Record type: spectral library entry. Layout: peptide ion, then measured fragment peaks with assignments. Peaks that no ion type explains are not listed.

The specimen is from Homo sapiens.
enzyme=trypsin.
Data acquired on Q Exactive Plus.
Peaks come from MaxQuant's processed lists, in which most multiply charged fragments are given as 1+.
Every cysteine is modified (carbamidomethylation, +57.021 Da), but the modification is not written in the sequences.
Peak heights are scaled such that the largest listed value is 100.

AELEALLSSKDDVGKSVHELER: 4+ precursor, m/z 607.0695
102.055  6 (immonium E)
173.092  27 (a2)
175.119  3 (y1)
201.087  26 (b2)
201.123  1 (int LS)
215.138  4 (int EL-CO)
243.133  7 (int EL)
314.171  11 (b3)
342.174  1 (y5++)
427.255  2 (int LEAL)
546.285  3 (y4)
683.349  5 (y5)
756.391  3 (y13++)
782.406  2 (y6)
799.913  4 (y14++)
869.440  4 (y7)
1054.556  2 (y9)
1153.635  6 (y10)
1268.657  1 (y11)
1383.684  4 (y12)
1685.843  31 (y15)
1798.927  34 (y16)
1912.007  19 (y17)
1983.049  43 (y18)
2094.080  12 (y19-H2O)
2112.094  42 (y19)
2225.174  100 (y20)
2354.219  6 (y21)
ID confidence: 99%

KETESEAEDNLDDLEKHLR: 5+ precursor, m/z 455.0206
102.055  37 (immonium E)
173.092  21 (int EA-CO)
175.119  10 (y1)
189.087  6 (int ES-CO)
199.071  6 (int ES-H2O)
201.087  14 (int EA)
217.082  8 (int ES)
230.078  6 (int DN)
240.134  6 (b2-H2O)
258.145  7 (b2)
288.204  6 (y2)
331.198  10 (a3)
359.192  7 (b3)
425.260  18 (y3)
447.244  7 (y7-NH3++)
553.359  12 (y4)
557.255  16 (b5-H2O)
575.268  8 (b5)
618.322  8 (y10-NH3++)
682.398  7 (y5)
704.306  10 (b6)
739.864  8 (y12-H2O++)
748.868  8 (y12++)
784.387  6 (y13++)
795.486  10 (y6)
910.509  100 (y7)
1007.529  9 (y8-H2O)
1025.537  98 (y8)
1138.620  28 (y9)
1252.663  18 (y10)
1350.660  10 (y11-NH3)
1367.691  76 (y11)
1479.724  6 (y12-NH3)
ID confidence: 99%